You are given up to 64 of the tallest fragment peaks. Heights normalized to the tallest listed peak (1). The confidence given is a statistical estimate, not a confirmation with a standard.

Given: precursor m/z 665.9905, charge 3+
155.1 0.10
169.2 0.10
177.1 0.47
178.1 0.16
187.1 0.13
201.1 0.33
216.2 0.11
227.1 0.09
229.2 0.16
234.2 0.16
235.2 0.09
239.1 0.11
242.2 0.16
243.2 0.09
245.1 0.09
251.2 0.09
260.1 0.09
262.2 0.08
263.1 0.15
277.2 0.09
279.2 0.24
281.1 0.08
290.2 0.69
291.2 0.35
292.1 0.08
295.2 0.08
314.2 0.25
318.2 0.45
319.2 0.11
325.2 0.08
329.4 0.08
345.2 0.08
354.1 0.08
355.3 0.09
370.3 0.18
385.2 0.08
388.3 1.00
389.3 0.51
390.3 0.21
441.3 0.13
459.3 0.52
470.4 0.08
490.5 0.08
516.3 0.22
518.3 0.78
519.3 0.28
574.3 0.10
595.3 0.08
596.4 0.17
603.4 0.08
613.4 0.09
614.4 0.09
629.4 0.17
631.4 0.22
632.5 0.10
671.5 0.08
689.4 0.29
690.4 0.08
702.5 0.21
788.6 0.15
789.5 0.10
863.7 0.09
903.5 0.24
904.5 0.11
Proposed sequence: [+57.0215]-FLAELAYDLDVDDAPGSK (0.75)
Neutral mass: 1994.950 Da
Assignments: 234.2 = y2, 291.2 = y3, 388.3 = y4, 459.3 = y5, 574.3 = y6, 689.4 = y7, 345.2 = y7++, 788.6 = y8, 903.5 = y9, 318.2 = b2, 518.3 = b4, 631.4 = b5, 702.5 = b6, 216.2 = y2-H2O, 370.3 = y4-H2O, 441.3 = y5-H2O, 671.5 = y7-H2O, 613.4 = b5-H2O, 177.1 = a1, 290.2 = a2, 603.4 = a5, 519.3 = b4 isotope, 632.5 = b5 isotope, 690.4 = y7 isotope, 789.5 = y8 isotope, 904.5 = y9 isotope

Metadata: The sample was digested using trypsin. Acquired with HCD fragmentation. MS2 resolution: low (0.5 m/z tolerance).